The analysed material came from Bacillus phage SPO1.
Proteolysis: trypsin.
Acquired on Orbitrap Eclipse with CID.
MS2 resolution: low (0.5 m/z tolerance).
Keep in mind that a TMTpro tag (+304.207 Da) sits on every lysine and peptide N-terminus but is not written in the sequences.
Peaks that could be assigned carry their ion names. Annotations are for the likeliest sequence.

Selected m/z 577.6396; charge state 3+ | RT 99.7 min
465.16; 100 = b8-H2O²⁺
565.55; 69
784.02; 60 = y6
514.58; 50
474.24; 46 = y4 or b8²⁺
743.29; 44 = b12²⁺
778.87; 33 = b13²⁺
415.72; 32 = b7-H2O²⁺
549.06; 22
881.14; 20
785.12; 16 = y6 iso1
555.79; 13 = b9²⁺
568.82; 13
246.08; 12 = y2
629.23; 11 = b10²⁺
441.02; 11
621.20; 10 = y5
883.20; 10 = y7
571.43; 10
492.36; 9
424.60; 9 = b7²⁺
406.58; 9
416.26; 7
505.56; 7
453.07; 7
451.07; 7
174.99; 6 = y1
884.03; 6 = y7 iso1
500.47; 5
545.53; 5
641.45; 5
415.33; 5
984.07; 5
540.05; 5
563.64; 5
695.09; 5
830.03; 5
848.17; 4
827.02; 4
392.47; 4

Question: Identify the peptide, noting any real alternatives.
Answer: AAGAATTVYM[Oxidation]EVAR - 99%

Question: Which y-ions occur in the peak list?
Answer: y1, y2, y5, y6 and y7.

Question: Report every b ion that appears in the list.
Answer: b7, b9, b10, b12 and b13.

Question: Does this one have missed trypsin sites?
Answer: None present.